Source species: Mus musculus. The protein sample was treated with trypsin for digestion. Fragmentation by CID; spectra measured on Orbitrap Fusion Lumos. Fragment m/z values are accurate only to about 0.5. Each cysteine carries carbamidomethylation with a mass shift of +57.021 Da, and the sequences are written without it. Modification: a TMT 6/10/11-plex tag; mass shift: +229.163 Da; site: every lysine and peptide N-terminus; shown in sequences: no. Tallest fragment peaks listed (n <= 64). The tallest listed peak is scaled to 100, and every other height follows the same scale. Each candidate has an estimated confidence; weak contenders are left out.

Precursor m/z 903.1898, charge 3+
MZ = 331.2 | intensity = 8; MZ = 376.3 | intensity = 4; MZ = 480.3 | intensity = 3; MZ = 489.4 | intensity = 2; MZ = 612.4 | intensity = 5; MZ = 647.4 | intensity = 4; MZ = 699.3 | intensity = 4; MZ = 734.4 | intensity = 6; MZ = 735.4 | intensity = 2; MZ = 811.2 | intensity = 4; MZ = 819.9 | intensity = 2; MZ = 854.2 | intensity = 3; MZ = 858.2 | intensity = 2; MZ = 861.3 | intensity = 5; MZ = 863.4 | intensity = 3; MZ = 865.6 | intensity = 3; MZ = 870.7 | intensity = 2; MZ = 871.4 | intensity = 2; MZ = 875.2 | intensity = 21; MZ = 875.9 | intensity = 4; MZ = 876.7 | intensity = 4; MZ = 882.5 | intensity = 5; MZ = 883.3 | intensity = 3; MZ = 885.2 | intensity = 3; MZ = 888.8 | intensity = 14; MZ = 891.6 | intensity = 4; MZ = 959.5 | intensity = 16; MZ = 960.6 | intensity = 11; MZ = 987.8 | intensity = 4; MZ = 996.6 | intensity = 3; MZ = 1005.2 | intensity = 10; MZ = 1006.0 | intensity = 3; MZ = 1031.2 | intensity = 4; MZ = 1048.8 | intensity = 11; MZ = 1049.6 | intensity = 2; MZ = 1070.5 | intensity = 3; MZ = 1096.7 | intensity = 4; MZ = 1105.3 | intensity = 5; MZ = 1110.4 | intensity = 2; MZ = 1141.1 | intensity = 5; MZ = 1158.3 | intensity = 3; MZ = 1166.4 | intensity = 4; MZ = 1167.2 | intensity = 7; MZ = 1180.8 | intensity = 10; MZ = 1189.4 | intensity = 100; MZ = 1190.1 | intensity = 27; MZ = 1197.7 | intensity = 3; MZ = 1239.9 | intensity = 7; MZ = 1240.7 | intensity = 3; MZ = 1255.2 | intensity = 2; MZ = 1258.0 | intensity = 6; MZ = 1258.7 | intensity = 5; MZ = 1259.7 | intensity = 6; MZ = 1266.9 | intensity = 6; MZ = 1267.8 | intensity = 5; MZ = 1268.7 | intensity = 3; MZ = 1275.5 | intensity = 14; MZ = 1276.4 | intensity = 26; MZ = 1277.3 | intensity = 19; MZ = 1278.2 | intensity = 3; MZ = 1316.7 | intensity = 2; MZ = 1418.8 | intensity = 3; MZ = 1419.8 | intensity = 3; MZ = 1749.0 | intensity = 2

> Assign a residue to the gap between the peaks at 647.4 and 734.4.
The difference is 87.0, which corresponds to serine (S), residue mass 87.0.

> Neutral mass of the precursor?
Result 2706.548 Da; calc: (m/z − 1.00728) × 3.

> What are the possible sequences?
#1 TPALSPQRPLTTQQPQSGTLK	confident, 99%

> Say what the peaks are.
- 376.3: y1
- 489.4: y2
- 647.4: y4
- 734.4: y5
- 959.5: y7
- 480.3: y7²⁺
- 1316.7: y10
- 1005.2: y16²⁺
- 1048.8: y17²⁺
- 1105.3: y18²⁺
- 1189.4: y20²⁺
- 331.2: b1
- 612.4: b4
- 699.3: b5
- 811.2: b13²⁺
- 1749.0: b14
- 875.2: b14²⁺
- 987.8: b16²⁺
- 1031.2: b17²⁺
- 1070.5: y8-NH3
- 1197.7: y9-H2O
- 735.4: y5 M+1
- 960.6: y7 M+1

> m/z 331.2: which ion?
The ion b1 accounts for m/z 331.2: the first residue (T), charge 1+.

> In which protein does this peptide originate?
Synapsin-2 (Syn2, Q64332), residues 422 to 442.

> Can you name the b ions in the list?
b1, b4, b5, b13, b14, b16 and b17.

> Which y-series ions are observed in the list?
y1, y2, y4, y5, y7, y10, y16, y17, y18 and y20.